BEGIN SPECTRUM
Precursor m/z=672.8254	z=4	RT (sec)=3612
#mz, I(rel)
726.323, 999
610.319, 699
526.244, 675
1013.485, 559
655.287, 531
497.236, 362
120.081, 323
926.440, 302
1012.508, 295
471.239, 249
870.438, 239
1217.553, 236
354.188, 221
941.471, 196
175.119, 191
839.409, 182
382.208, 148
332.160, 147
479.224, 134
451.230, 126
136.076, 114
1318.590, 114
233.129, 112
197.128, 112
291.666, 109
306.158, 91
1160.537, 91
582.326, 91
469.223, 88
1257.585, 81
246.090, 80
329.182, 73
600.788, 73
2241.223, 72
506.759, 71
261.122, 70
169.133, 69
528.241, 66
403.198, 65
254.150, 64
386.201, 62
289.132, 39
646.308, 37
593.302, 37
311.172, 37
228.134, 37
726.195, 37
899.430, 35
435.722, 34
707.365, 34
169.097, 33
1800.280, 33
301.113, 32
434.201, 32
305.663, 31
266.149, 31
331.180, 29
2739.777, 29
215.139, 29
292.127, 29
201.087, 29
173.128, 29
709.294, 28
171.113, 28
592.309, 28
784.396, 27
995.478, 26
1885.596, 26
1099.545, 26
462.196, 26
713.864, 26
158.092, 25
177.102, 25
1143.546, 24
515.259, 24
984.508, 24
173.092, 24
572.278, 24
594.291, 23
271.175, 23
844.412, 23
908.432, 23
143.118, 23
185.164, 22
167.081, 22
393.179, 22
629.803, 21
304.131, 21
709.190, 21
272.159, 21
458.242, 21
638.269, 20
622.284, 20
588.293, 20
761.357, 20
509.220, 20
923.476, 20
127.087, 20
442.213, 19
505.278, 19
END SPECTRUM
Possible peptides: {"PVGQDIPYAAMGGLTGFSSLAEGYMR": "firm, 99%"}
Molecular formula: C119H182N30O37S2
Error: +0.1 ppm
Intensity explained: 73%
Protein: Protein FAM221A (FAM221A, A4D161)
Organism: Homo sapiens
Fragment annotation:
120.081,imm. F
136.076,imm. Y
143.118,internal-GL-CO
158.092,y1-NH3
169.133,a2
171.113,internal-GL
173.092,internal-AE-CO
175.119,y1
197.128,b2
201.087,internal-AE
215.139,internal-LT
228.134,internal-GGL
233.129,internal-PY-CO
246.090,internal-MGG
254.150,b3
261.122,internal-PY
272.159,internal-GLT
289.132,y2-NH3
292.127,internal-GFS
301.113,internal-GQD
306.158,y2
329.182,internal-GGLT
332.160,internal-PYA
382.208,b4
393.179,internal-TGFS
403.198,internal-PYAA
469.223,y3
479.224,b5-H2O
497.236,b5
509.220,y4-NH3
526.244,y4
582.326,a6
592.309,b6-H2O
610.319,b6
655.287,y5
707.365,b7
709.294,y6-NH3
726.323,y6
839.409,y7
870.438,b8
908.432,y8-H2O
926.440,y8
941.471,b9
984.508,a10
995.478,b10-NH3
1012.508,b10
1143.546,b11
1160.537,y10
1217.553,y11
1257.585,b13

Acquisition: The biological source of the sample is Homo sapiens. Digestion: trypsin. Fragmentation = HCD.